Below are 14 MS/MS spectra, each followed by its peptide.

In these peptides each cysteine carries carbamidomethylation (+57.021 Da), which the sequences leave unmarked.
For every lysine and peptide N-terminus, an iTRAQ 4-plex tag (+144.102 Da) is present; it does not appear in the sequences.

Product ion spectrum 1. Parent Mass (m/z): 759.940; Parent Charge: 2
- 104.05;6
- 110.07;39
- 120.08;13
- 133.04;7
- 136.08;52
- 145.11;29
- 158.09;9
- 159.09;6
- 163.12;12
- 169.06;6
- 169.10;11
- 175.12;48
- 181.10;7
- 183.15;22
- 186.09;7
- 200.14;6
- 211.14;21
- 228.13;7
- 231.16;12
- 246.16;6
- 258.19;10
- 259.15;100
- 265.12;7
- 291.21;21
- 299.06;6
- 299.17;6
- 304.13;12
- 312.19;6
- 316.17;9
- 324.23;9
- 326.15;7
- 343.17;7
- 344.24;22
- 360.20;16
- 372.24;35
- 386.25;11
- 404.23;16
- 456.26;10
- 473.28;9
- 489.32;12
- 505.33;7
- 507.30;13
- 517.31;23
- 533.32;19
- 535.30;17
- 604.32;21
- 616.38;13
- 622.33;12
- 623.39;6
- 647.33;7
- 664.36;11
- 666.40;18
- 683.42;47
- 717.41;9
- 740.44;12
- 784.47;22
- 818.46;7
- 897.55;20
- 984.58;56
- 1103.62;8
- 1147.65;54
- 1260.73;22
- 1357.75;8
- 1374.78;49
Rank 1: NIYSLTPLLGQR
Confidence in the match: 99%
Modifications: only the fixed ones | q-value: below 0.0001 | From protein: Epoxide hydrolase 1 (Ephx1, Q9D379) | Protein positions: 256-267 | Stretches of unproven order: P7-L8, G10-Q11
Marked peaks: {"175.12": "y1", "360.20": "y3", "473.28": "y4", "683.42": "y6", "784.47": "y7", "897.55": "y8", "984.58": "y9", "1147.65": "y10", "1260.73": "y11", "259.15": "b1", "372.24": "b2", "535.30": "b3", "622.33": "b4", "158.09": "y1-NH3", "343.17": "y3-NH3", "456.26": "y4-NH3", "666.40": "y6-NH3", "604.32": "b4-H2O", "717.41": "b5-H2O", "818.46": "b6-H2O", "231.16": "a1", "344.24": "a2", "507.30": "a3", "183.15": "int. PL-CO", "186.09": "int. GQ", "211.14": "int. PL", "299.17": "int. LGQ", "312.19": "int. LTP", "324.23": "int. PLL", "136.08": "imm(Y)", "145.11": "whole tag"}

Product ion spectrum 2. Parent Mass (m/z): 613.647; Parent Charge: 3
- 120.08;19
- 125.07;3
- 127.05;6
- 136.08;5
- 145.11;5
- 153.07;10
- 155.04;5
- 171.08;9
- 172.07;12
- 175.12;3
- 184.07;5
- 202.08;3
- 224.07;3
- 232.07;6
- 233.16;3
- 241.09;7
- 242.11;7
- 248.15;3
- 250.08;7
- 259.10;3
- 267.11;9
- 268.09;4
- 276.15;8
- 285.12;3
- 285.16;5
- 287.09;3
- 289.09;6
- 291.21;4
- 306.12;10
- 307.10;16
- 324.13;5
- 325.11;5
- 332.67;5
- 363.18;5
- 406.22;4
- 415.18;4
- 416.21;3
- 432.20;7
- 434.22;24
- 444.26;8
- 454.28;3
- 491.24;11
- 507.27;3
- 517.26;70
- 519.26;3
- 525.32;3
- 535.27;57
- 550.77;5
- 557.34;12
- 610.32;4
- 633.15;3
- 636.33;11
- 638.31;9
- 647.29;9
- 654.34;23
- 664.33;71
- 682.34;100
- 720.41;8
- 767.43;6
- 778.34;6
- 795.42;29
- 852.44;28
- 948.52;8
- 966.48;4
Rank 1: GLELYLDLMSQPCR
Confidence in the match: 90%
Modifications: only the fixed ones | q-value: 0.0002 | From protein: Glutathione S-transferase theta-3 (Gstt3, Q99L20) | Protein positions: 2-15 | Stretches of unproven order: G1-E3, L6-D7, S10-Q11, P12-C13
Marked peaks: {"175.12": "y1", "432.20": "y3", "647.29": "y5", "778.34": "y6", "444.26": "b3", "557.34": "b4", "720.41": "b5", "948.52": "b7", "415.18": "y3-NH3", "136.08": "imm(Y)", "145.11": "whole tag"}

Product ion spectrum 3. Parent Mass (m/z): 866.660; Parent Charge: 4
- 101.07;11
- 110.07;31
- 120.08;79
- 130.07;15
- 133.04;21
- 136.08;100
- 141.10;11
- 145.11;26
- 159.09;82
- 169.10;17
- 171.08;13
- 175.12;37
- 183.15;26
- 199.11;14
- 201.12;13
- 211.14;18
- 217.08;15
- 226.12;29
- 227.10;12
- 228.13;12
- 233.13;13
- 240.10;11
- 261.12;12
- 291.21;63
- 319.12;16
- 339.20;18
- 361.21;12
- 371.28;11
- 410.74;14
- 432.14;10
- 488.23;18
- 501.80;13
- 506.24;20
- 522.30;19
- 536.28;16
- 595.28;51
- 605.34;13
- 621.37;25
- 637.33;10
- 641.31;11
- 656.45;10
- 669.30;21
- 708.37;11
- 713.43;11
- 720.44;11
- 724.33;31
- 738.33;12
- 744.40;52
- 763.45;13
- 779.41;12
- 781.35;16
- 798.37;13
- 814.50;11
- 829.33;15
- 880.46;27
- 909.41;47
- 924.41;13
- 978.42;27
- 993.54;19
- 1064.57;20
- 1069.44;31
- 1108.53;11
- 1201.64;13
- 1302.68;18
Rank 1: METYCNSGSTDTSSVINAVTHALTAATPYTR
Confidence in the match: 90%
Modifications: only the fixed ones | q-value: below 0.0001 | From protein: D-beta-hydroxybutyrate dehydrogenase, mitochondrial (Bdh1, Q80XN0) | Protein positions: 284-314 | Stretches of unproven order: M1-T3, N6-V19, P28-T30
Marked peaks: {"175.12": "y1", "536.28": "y4", "637.33": "y5", "708.37": "y6", "779.41": "y7", "880.46": "y8", "993.54": "y9", "1064.57": "y10", "1201.64": "y11", "1302.68": "y12", "506.24": "b3", "669.30": "b4", "829.33": "b5", "488.23": "b3-H2O", "641.31": "a4", "110.07": "imm(H)", "133.04": "imm(C(cam))", "136.08": "imm(Y)", "145.11": "whole tag"}

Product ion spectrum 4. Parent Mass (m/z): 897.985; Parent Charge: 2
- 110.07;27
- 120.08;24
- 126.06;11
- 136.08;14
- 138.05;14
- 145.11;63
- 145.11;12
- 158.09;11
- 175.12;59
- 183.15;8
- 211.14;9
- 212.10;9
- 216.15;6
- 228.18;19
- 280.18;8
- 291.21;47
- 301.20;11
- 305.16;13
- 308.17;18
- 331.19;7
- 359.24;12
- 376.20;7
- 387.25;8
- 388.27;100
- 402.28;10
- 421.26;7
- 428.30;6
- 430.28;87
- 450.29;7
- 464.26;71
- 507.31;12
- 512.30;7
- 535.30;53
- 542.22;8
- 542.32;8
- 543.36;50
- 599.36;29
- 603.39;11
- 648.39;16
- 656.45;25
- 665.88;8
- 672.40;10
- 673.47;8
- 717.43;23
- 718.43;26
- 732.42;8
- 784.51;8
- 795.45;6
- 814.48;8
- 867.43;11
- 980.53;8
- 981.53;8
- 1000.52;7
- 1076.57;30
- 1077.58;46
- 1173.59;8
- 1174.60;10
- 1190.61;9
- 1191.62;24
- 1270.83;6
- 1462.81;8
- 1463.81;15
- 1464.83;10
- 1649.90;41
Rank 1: YLNIFGESQPNPK
Confidence in the match: 99%
Modifications: only the fixed ones | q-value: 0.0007 | From protein: Electrogenic aspartate/glutamate antiporter SLC25A13, mitochondrial (Slc25a13, Q9QXX4) | Protein positions: 44-56 | Stretches of unproven order: G6-E7, S8-Q9, P10-N11
Marked peaks: {"291.21": "y1", "388.27": "y2", "599.36": "y4", "1000.52": "y8", "308.17": "b1", "421.26": "b2", "535.30": "b3", "648.39": "b4", "795.45": "b5", "981.53": "b7", "280.18": "a1", "507.31": "a3", "120.08": "imm(F)", "136.08": "imm(Y)", "145.11": "whole tag"}

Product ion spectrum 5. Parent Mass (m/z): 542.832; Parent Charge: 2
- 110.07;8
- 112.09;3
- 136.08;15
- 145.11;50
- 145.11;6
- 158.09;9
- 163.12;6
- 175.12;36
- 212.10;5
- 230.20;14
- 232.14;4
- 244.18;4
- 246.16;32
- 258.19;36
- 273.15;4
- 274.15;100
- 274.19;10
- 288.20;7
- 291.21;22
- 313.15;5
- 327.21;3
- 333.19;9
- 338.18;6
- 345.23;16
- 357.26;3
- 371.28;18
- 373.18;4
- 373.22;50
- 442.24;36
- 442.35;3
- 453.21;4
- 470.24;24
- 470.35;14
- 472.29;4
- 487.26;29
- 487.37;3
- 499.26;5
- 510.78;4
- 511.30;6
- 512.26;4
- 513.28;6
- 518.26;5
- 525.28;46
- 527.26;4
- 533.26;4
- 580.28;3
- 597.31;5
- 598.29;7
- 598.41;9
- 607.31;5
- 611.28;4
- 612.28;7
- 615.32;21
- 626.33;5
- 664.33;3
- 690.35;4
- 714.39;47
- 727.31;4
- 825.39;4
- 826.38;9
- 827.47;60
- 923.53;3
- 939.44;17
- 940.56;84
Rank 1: LIVQPNTR
Confidence in the match: 99%
Modifications: only the fixed ones | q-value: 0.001 | From protein: Dipeptidyl peptidase 3 (Dpp3, Q99KK7) | Protein positions: 671-678 | Stretches of unproven order: P5-T7
Marked peaks: {"175.12": "y1", "487.26": "y4", "615.32": "y5", "714.39": "y6", "827.47": "y7", "258.19": "b1", "371.28": "b2", "470.35": "b3", "598.41": "b4", "158.09": "y1-NH3", "373.18": "y3-NH3", "470.24": "y4-NH3", "597.31": "y5-H2O", "598.29": "y5-NH3", "230.20": "a1", "442.35": "a3", "313.15": "int. PNT", "112.09": "imm(R-NH3)", "145.11": "whole tag"}

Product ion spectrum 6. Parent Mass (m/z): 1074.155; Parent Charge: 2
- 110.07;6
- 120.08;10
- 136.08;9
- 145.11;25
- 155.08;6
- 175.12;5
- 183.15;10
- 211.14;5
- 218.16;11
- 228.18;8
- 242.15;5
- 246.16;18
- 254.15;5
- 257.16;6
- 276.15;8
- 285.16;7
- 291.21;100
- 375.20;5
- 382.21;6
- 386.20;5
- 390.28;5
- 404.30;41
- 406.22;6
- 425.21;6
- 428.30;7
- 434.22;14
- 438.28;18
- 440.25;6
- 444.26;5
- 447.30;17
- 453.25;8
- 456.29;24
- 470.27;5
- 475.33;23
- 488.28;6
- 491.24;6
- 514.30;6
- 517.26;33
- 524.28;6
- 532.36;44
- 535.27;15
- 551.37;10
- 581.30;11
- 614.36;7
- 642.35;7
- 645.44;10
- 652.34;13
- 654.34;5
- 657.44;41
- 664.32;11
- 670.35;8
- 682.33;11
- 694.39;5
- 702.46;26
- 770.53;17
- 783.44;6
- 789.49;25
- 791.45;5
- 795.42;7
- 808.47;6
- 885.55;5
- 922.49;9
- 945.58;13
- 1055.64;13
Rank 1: TPIPGVGAAQLLDLPLGVK
Confidence in the match: 90%
Modifications: only the fixed ones | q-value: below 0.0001 | From protein: Fibrous sheath-interacting protein 2 (Fsip2, A2ARZ3) | Protein positions: 38-56 | Stretches of unproven order: P2-I3, P4-L12, P15-L16
Marked peaks: {"291.21": "y1", "390.28": "y2", "447.30": "y3", "657.44": "y5", "770.53": "y6", "885.55": "y7", "246.16": "b1", "456.29": "b3", "438.28": "b3-H2O", "218.16": "a1", "428.30": "a3", "254.15": "int. PGV", "285.16": "int. GVGA", "382.21": "int. PGVGA", "453.25": "int. PGVGAA", "145.11": "whole tag"}

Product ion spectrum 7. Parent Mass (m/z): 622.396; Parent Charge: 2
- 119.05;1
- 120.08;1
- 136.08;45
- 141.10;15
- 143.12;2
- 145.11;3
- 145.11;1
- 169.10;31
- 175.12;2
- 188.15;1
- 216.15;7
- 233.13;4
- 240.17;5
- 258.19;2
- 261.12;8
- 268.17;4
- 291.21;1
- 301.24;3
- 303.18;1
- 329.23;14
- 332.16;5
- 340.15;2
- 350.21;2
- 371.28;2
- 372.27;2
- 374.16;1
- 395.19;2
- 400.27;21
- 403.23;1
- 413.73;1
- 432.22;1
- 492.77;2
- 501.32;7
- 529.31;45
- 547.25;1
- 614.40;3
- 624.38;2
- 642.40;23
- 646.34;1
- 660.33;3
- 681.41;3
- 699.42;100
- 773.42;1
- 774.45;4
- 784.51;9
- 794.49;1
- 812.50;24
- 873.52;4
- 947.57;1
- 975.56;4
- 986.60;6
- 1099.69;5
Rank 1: ILVSLLQASR
Confidence in the match: 90%
Modifications: only the fixed ones | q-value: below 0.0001 | From protein: Annexin A13 (Anxa13, Q99JG3) | Protein positions: 152-161 | Stretches of unproven order: S4-S9
Marked peaks: {"175.12": "y1", "774.45": "y7", "873.52": "y8", "986.60": "y9", "258.19": "b1", "371.28": "b2", "145.11": "whole tag"}

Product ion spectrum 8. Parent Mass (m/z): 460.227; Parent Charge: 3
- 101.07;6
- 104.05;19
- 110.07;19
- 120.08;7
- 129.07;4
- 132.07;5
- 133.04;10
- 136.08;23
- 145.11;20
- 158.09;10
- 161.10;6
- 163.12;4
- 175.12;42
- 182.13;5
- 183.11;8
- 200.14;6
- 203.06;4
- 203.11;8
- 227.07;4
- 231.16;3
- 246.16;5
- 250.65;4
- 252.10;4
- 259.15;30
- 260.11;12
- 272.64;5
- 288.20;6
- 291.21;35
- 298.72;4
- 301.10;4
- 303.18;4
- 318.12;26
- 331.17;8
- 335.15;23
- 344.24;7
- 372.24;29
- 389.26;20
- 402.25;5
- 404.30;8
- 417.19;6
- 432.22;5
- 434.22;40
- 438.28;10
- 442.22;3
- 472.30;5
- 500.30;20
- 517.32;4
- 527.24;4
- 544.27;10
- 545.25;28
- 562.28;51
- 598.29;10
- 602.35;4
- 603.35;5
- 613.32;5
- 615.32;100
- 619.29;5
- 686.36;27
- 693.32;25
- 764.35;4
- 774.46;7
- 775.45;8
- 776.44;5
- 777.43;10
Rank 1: NLQDAMQVCR
Confidence in the match: 99%
Modifications: only the fixed ones | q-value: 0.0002 | From protein: T-complex protein 1 subunit gamma (Cct3, P80318) | Protein positions: 390-399 | Stretches of unproven order: none
Marked peaks: {"175.12": "y1", "335.15": "y2", "434.22": "y3", "562.28": "y4", "693.32": "y5", "764.35": "y6", "259.15": "b1", "372.24": "b2", "500.30": "b3", "615.32": "b4", "686.36": "b5", "158.09": "y1-NH3", "318.12": "y2-NH3", "417.19": "y3-NH3", "544.27": "y4-H2O", "545.25": "y4-NH3", "598.29": "b4-NH3", "231.16": "a1", "344.24": "a2", "472.30": "a3", "260.11": "int. MQ", "101.07": "imm(Q)", "104.05": "imm(M)", "133.04": "imm(C(cam))", "145.11": "whole tag"}

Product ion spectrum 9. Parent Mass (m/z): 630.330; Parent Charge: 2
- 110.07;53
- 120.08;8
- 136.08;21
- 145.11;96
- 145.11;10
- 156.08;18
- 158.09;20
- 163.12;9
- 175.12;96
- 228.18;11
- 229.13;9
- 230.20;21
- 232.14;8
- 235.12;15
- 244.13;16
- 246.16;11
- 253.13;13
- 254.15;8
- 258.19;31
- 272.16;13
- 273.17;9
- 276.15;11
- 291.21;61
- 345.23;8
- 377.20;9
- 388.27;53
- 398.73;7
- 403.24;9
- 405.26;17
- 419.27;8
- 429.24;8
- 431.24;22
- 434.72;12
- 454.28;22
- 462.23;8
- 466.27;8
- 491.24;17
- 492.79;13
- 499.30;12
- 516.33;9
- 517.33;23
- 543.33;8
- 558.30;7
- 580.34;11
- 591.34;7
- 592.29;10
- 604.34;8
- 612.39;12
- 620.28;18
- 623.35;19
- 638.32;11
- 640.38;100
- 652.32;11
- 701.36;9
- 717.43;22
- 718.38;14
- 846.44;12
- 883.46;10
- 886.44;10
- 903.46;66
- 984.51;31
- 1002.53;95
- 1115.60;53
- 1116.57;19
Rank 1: MTNEPPTGLR
Confidence in the match: 99%
Modifications: only the fixed ones | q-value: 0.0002 | From protein: Dynein axonemal heavy chain 12 (Dnah12, Q3V0Q1) | Protein positions: 2599-2608 | Stretches of unproven order: P6-T7, G8-L9
Marked peaks: {"175.12": "y1", "345.23": "y3", "543.33": "y5", "640.38": "y6", "883.46": "y8", "984.51": "y9", "276.15": "b1", "377.20": "b2", "491.24": "b3", "620.28": "b4", "158.09": "y1-NH3", "429.24": "y4-NH3", "623.35": "y6-NH3", "592.29": "a4", "254.15": "int. TGL-H2O", "272.16": "int. TGL", "466.27": "int. PPTGL", "145.11": "whole tag"}

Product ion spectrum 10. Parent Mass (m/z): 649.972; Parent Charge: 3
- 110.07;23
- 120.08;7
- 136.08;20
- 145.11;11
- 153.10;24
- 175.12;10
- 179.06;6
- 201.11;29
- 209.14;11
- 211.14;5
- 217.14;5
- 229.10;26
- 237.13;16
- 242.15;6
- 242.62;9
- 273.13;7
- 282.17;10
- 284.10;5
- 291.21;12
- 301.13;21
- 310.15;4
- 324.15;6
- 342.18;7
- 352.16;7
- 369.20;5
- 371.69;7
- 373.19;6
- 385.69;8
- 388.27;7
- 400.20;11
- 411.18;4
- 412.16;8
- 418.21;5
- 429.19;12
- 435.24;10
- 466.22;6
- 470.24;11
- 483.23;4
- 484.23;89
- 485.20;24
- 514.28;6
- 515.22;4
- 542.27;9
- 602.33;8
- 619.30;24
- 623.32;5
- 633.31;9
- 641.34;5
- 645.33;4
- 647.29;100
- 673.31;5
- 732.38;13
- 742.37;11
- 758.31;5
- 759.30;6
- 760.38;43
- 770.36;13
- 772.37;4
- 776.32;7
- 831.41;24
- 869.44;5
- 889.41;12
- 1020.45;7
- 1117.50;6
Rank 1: HSDYLAPMIQYHVDD
Confidence in the match: 99%
Modifications: only the fixed ones | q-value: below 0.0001 | From protein: Ciliary microtubule associated protein 1B (Cimap1b, A0A5F8MPV5) | Protein positions: 240-254 | Stretches of unproven order: Q10-Y11, H12-D15
Marked peaks: {"485.20": "y4", "776.32": "y6", "889.41": "y7", "1020.45": "y8", "1117.50": "y9", "282.17": "b1", "369.20": "b2", "484.23": "b3", "242.62": "b3++", "647.29": "b4", "324.15": "b4++", "760.38": "b5", "831.41": "b6", "758.31": "y6-H2O", "759.30": "y6-NH3", "466.22": "b3-H2O", "742.37": "b5-H2O", "371.69": "b5-H2O++", "619.30": "a4", "732.38": "a5", "201.11": "int. PM-CO", "209.14": "int. HV-CO", "229.10": "int. PM", "237.13": "int. HV", "242.15": "int. IQ", "273.13": "int. YH-CO", "301.13": "int. YH", "342.18": "int. PMI", "352.16": "int. HVD", "373.19": "int. MIQ", "400.20": "int. YHV", "429.19": "int. QYH", "470.24": "int. PMIQ", "515.22": "int. YHVD", "542.27": "int. IQYH", "633.31": "int. PMIQY", "770.36": "int. PMIQYH", "110.07": "imm(H)", "136.08": "imm(Y)", "145.11": "whole tag"}

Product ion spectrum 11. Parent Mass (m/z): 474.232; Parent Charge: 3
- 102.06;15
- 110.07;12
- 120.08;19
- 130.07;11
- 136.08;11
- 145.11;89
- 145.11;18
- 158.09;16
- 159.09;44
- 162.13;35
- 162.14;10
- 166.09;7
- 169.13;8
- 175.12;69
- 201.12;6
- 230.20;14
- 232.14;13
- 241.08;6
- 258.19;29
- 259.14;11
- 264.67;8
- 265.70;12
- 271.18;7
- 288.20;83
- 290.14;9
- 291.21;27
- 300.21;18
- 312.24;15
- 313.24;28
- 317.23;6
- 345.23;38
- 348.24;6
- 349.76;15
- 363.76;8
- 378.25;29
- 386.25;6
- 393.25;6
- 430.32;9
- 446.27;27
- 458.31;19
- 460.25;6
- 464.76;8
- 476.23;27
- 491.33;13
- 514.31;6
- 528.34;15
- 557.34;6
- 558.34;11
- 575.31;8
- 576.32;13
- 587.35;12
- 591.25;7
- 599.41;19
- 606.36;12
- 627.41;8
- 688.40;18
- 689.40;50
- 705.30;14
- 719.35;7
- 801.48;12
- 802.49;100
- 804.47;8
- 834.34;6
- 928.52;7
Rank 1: SLIEEGGDWDR
Confidence in the match: 99%
Modifications: only the fixed ones | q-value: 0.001 | From protein: 26S proteasome non-ATPase regulatory subunit 6 (Psmd6, Q99JI4) | Protein positions: 166-176 | Stretches of unproven order: none
Marked peaks: {"175.12": "y1", "290.14": "y2", "476.23": "y3", "591.25": "y4", "705.30": "y6", "834.34": "y7", "232.14": "b1", "345.23": "b2", "458.31": "b3", "587.35": "b4", "158.09": "y1-NH3", "317.23": "a2", "430.32": "a3", "102.06": "imm(E)", "159.09": "imm(W)", "145.11": "whole tag"}

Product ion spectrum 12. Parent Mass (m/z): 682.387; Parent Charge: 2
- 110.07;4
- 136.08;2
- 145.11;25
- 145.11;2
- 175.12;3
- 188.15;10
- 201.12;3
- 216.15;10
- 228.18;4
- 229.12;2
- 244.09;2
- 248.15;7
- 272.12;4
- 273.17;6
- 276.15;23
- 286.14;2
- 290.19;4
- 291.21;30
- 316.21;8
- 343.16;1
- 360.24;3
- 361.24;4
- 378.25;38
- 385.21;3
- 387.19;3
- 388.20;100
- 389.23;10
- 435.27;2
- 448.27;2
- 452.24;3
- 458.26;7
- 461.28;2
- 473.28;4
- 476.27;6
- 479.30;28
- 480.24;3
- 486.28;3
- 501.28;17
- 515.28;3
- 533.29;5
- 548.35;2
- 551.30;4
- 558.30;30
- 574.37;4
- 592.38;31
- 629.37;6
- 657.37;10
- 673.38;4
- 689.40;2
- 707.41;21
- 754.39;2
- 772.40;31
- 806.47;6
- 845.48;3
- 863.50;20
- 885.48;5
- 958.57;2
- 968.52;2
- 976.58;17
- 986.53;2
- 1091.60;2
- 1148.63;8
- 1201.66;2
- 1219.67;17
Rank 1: AGDLGVDLTSK
Confidence in the match: 99%
Modifications: only the fixed ones | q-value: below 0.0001 | From protein: Electron transfer flavoprotein subunit beta (Etfb, Q9DCW4) | Protein positions: 211-221 | Stretches of unproven order: none
Marked peaks: {"291.21": "y1", "378.25": "y2", "479.30": "y3", "592.38": "y4", "707.41": "y5", "806.47": "y6", "863.50": "y7", "976.58": "y8", "1091.60": "y9", "1148.63": "y10", "216.15": "b1", "273.17": "b2", "388.20": "b3", "501.28": "b4", "558.30": "b5", "657.37": "b6", "772.40": "b7", "885.48": "b8", "986.53": "b9", "360.24": "y2-H2O", "461.28": "y3-H2O", "574.37": "y4-H2O", "689.40": "y5-H2O", "845.48": "y7-H2O", "958.57": "y8-H2O", "754.39": "b7-H2O", "968.52": "b9-H2O", "188.15": "a1", "473.28": "a4", "629.37": "a6", "673.38": "precursor-H2O++", "201.12": "int. DL-CO", "229.12": "int. DL", "272.12": "int. GVD", "286.14": "int. GDL", "343.16": "int. GDLG", "385.21": "int. DLGV", "145.11": "whole tag"}

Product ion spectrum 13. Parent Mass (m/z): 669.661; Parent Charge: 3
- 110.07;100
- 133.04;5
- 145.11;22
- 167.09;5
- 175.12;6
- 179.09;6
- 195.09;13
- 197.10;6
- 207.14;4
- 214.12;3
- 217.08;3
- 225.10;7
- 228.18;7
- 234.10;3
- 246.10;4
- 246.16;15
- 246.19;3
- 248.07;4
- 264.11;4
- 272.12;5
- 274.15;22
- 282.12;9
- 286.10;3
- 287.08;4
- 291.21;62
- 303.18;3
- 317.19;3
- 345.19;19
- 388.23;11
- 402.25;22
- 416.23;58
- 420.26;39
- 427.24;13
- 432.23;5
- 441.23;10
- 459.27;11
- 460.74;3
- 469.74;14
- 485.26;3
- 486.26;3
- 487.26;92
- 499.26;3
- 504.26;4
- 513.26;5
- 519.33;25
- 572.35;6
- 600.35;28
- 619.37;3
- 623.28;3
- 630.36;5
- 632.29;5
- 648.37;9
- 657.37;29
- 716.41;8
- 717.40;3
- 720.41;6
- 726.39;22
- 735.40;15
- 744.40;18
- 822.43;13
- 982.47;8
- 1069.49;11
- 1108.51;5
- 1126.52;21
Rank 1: EAAALGSHGSCSSEVEK
Confidence in the match: 99%
Modifications: only the fixed ones | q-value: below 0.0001 | From protein: V-type proton ATPase subunit G 1 (Atp6v1g1, Q9CR51) | Protein positions: 59-75 | Stretches of unproven order: none
Marked peaks: {"291.21": "y1", "420.26": "y2", "519.33": "y3", "648.37": "y4", "735.40": "y5", "822.43": "y6", "982.47": "y7", "1069.49": "y8", "1126.52": "y9", "632.29": "y10++", "274.15": "b1", "345.19": "b2", "416.23": "b3", "487.26": "b4", "600.35": "b5", "657.37": "b6", "744.40": "b7", "441.23": "b8++", "469.74": "b9++", "513.26": "b10++", "402.25": "y2-H2O", "630.36": "y4-H2O", "1108.51": "y9-H2O", "623.28": "y10-H2O++", "726.39": "b7-H2O", "432.23": "b8-H2O++", "460.74": "b9-H2O++", "504.26": "b10-H2O++", "246.16": "a1", "317.19": "a2", "388.23": "a3", "459.27": "a4", "572.35": "a5", "716.41": "a7", "167.09": "int. HG-CO", "195.09": "int. HG", "197.10": "int. SH-CO", "214.12": "int. AAA", "217.08": "int. SE", "225.10": "int. SH", "248.07": "int. SC", "264.11": "int. GSH-H2O", "282.12": "int. GSH", "110.07": "imm(H)", "133.04": "imm(C(cam))", "145.11": "whole tag"}

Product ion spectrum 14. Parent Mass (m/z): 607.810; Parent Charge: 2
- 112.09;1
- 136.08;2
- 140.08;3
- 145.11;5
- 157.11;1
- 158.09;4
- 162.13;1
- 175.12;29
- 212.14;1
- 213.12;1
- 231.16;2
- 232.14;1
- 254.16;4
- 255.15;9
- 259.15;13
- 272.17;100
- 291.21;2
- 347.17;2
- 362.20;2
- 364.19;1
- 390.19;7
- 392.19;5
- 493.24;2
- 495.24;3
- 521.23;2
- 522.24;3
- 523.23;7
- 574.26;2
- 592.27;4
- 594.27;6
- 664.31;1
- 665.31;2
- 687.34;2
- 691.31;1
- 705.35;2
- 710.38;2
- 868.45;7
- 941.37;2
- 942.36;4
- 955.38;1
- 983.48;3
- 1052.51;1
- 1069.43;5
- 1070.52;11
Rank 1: SDGTSLYATR
Confidence in the match: 99%
Modifications: only the fixed ones | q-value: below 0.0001 | From protein: Probable arginine--tRNA ligase, mitochondrial (Rars2, Q3U186) | Protein positions: 316-325 | Stretches of unproven order: G3-T4, Y7-T9
Marked peaks: {"175.12": "y1", "710.38": "y6", "868.45": "y8", "983.48": "y9", "232.14": "b1", "347.17": "b2", "592.27": "b5", "705.35": "b6", "157.11": "y1-H2O", "158.09": "y1-NH3", "493.24": "y4-NH3", "574.26": "b5-H2O", "687.34": "b6-H2O", "112.09": "imm(R-NH3)", "136.08": "imm(Y)", "145.11": "whole tag"}

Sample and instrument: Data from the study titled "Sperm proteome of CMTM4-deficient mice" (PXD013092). Material from Mus musculus was analysed. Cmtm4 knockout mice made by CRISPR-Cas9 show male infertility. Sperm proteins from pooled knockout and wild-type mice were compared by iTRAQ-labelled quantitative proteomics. Sample conditions: material: sperm; itraq mix: Cmtm4 knockout and wild type. enzyme=trypsin. Measured on Q Exactive.